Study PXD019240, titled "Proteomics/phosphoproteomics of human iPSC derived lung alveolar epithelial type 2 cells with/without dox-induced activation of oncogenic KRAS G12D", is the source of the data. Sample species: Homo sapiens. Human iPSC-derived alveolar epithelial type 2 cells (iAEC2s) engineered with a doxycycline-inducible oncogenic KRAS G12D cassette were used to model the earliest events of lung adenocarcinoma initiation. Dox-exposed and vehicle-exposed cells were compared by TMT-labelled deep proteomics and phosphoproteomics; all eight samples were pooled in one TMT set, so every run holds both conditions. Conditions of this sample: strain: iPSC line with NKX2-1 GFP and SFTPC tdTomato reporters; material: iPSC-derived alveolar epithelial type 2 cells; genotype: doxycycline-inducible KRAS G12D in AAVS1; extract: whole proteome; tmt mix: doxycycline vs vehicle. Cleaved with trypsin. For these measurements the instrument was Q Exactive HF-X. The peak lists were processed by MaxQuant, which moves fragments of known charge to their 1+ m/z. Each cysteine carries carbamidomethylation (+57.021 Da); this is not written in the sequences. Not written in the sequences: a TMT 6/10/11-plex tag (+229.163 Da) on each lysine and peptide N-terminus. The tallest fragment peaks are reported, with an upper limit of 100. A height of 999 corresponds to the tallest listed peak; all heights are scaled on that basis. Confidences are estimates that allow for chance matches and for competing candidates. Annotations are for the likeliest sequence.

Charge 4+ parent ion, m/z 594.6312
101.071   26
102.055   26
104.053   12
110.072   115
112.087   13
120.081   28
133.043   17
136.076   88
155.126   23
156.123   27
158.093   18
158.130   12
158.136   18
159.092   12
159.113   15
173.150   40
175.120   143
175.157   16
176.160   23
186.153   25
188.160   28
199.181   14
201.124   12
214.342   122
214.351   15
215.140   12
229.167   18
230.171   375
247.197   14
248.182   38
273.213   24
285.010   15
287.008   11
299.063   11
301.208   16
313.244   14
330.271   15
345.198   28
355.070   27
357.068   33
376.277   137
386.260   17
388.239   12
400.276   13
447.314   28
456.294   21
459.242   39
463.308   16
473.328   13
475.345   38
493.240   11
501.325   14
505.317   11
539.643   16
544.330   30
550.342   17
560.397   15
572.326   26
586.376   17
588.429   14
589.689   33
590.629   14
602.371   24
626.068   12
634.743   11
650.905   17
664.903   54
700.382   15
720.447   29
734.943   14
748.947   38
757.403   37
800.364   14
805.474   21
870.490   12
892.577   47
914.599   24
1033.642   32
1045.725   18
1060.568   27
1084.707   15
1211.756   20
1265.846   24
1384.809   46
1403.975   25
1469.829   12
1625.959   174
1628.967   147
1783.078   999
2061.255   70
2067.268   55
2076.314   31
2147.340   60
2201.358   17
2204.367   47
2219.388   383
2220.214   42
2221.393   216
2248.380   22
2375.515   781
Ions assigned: 376.277: y1+ +K; 447.314: y2+ +A; 560.397: y3+ +L; 1045.725: y5+ +QK; 301.208: b1+ +A; 388.239: b2+ +S; 501.325: b3+ +L; 602.371: b4+ +T; 273.213: a1+; 473.328: a3+; 2375.515: precursor+; 101.071: Q immonium; 102.055: E immonium; 230.171: cleaved tag
Assignment: ASLTLEEKQKLAK
P(correct): 0.90
Chemical formula: C96[13C]16H195N21[15N]4O29 | Theoretical neutral mass: 2374.4971 Da | Error: -0.6 ppm | Backbone bonds with an ion: 8 of 12 | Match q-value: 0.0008 | From protein: SCY1-like protein 2 (SCYL2, Q6P3W7) | Protein positions: 676-688 | Protein's organism: Homo sapiens | Precursor neutral mass: 2374.496 Da | Residues whose order the peaks leave open: L5-K8, Q9-K10